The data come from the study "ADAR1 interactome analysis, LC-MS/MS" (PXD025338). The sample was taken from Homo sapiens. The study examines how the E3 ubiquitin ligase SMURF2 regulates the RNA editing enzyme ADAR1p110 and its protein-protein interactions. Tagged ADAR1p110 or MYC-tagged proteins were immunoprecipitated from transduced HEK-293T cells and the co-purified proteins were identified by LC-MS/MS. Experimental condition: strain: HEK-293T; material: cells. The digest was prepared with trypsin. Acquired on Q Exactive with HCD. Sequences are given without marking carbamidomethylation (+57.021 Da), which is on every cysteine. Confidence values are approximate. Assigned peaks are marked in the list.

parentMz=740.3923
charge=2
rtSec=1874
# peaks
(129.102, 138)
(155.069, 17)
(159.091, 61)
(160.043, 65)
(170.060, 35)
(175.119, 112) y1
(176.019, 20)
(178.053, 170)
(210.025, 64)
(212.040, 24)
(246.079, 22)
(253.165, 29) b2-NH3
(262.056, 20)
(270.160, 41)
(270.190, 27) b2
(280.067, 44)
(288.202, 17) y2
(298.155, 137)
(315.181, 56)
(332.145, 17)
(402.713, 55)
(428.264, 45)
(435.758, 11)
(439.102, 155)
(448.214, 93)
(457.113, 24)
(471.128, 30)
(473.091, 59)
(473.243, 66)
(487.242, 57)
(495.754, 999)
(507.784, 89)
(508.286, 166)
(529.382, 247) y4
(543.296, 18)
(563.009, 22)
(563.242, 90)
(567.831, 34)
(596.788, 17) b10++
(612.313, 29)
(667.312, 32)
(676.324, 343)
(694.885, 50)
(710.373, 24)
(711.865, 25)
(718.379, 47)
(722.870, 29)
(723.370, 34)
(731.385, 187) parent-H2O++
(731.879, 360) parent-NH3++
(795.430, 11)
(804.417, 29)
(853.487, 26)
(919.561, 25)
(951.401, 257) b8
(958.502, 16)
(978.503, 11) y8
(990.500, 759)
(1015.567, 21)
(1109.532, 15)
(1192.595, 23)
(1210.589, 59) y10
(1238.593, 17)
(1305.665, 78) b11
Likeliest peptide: LRTMSCSDKILR (high, 99%)
Modifications: only the fixed ones | Precursor mass error: +0.2 ppm | Matched intensity: 24% | Cleavages seen: 5 of 11 | Protein match: Double-stranded RNA-specific adenosine deaminase (ADAR, P55265) | Residues: 1031-1042 | Species: Homo sapiens | Order not shown by the fragments: L1-R2, T3-M4, S5-D8, K9-I10